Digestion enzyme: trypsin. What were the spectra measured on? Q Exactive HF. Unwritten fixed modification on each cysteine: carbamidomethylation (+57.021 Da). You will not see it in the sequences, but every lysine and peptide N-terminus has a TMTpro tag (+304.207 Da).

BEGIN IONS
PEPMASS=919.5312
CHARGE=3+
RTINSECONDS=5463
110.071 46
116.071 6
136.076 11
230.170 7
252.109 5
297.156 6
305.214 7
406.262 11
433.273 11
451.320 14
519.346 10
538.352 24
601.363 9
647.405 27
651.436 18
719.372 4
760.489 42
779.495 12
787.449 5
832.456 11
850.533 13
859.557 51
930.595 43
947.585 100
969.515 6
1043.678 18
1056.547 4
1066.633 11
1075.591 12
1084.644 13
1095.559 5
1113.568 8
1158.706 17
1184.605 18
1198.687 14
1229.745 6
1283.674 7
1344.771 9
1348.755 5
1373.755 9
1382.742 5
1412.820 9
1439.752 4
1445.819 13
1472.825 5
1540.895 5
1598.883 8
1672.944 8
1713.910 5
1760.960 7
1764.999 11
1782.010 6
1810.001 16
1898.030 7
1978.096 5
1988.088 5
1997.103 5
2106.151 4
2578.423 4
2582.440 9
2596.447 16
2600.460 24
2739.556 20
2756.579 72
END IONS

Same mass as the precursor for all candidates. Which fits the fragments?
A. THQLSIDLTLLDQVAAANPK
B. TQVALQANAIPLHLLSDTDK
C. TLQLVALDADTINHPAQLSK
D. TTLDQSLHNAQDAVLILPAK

The peptide is TLQLVALDADTINHPAQLSK (C). Matches (b and y ions) = 2 for A, 2 for B, 28 for C and 2 for D.

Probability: 0.99
Explained peaks: immonium H at 110.071, internal NH at 252.109, internal PAQ at 297.156, tag ion at 305.214, b1 at 406.262, y1 at 451.320, b2 at 519.346, y2 at 538.352, b3 at 647.405, y3 at 651.436, b4 at 760.489, y4 at 779.495, y5 at 850.533, b5 at 859.557, b6 at 930.595, y6 at 947.585, b7 at 1043.678, y7-18 at 1066.633, y7 at 1084.644, b8 at 1158.706, y8 at 1198.687, b9 at 1229.745, b10 at 1344.771, y10 at 1412.820, b11 at 1445.819, b12-18 at 1540.895, y12 at 1598.883, b13 at 1672.944, y13 at 1713.910, a14 at 1782.010, b14 at 1810.001, y15 at 1898.030, b16 at 1978.096, y16 at 1997.103, b17 at 2106.151, precursor at 2756.579